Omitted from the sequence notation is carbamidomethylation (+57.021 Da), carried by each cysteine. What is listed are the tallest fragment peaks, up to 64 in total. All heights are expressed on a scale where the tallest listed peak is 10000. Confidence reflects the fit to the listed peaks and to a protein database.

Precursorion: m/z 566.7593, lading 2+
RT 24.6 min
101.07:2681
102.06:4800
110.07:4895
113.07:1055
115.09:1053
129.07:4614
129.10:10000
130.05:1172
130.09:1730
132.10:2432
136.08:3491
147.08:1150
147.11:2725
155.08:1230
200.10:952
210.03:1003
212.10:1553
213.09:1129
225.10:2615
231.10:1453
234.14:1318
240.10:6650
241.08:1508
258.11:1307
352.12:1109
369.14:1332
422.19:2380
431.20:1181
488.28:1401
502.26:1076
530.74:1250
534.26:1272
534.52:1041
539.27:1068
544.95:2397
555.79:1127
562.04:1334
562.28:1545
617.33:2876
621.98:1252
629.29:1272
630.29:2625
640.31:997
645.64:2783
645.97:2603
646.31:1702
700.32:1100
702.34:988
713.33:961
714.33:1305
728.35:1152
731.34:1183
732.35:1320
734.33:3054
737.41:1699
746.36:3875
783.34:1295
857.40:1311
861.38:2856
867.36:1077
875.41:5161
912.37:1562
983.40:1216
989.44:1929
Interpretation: EQEEEREAI - very strong, 99%
Modified residues: none
Molecular formula: C45H73N13O21
Calculated mass: 1131.5044 Da
Precursor mass error: -0.3 ppm
Intensity explained: 28%
Cleavages seen: 4 of 8
Species: Homo sapiens
Precursor neutral mass: 1131.504 Da
Ions assigned:
  101.07 imm Q
  102.06 a1+
  132.10 y1+
  240.10 b2-H2O+
  241.08 b2-NH3+
  258.11 b2+
  369.14 b3-H2O+
  488.28 y4+
  728.35 y6-H2O+
  746.36 y6+
  857.40 y7-H2O+
  875.41 y7+
  912.37 b7-H2O+
  983.40 b8-H2O+

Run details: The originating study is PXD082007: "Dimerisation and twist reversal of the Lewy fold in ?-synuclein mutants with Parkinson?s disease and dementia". This sample is of Homo sapiens origin. Recorded for this sample: material: brain; extract: sarkosyl-insoluble fraction; method: label-free LC-MS/MS, Q Exactive Plus. Digested with trypsin. MS2 fragmentation method: HCD.